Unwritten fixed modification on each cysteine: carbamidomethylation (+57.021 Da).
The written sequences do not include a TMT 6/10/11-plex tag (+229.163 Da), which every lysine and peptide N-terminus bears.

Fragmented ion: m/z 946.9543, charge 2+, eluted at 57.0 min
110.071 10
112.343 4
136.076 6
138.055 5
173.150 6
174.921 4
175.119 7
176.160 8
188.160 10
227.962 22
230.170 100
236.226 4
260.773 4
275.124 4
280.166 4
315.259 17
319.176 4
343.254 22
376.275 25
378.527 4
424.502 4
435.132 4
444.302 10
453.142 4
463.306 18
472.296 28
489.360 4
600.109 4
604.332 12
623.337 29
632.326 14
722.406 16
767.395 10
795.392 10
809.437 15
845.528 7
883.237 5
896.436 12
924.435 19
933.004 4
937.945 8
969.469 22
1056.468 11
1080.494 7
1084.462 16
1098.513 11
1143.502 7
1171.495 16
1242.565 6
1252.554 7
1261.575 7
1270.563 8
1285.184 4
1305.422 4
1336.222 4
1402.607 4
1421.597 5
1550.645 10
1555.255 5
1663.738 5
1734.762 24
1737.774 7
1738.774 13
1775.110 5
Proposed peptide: LECYECSVCSK, probability 99%
Monoisotopic mass: 1891.8884 Da
Share of listed intensity explained: 72%
Backbone bonds with an ion: 10 of 10
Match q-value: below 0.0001
Ion assignments:
110.071 10 none
112.343 4 none
136.076 6 imm(Y)
138.055 5 none
173.150 6 none
174.921 4 none
175.119 7 none
176.160 8 none
188.160 10 none
227.962 22 none
230.170 100 whole tag
236.226 4 none
260.773 4 none
275.124 4 none
280.166 4 none
315.259 17 a1
319.176 4 none
343.254 22 b1
376.275 25 y1
378.527 4 none
424.502 4 none
435.132 4 ECY-H2O internal
444.302 10 a2
453.142 4 ECY internal
463.306 18 y2
472.296 28 b2
489.360 4 none
600.109 4 none
604.332 12 a3
623.337 29 y3
632.326 14 b3
722.406 16 y4
767.395 10 a4
795.392 10 b4
809.437 15 y5
845.528 7 none
883.237 5 none
896.436 12 a5
924.435 19 b5
933.004 4 none
937.945 8 precursor-H2O 2+
969.469 22 y6
1056.468 11 a6
1080.494 7 y7-H2O
1084.462 16 b6
1098.513 11 y7
1143.502 7 a7
1171.495 16 b7
1242.565 6 a8
1252.554 7 b8-H2O
1261.575 7 y8
1270.563 8 b8
1285.184 4 none
1305.422 4 none
1336.222 4 none
1402.607 4 none
1421.597 5 y9
1550.645 10 y10
1555.255 5 none
1663.738 5 none
1734.762 24 none
1737.774 7 none
1738.774 13 none
1775.110 5 none

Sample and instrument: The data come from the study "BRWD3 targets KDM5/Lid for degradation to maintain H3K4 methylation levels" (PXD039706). The analysed material came from Drosophila melanogaster. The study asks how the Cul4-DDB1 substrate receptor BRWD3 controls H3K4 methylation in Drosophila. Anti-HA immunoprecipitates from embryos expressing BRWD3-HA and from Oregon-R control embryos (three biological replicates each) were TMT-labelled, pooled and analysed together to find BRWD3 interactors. Proteins were cut into peptides with trypsin. Acquisition details: instrument Orbitrap Fusion, fragmentation HCD.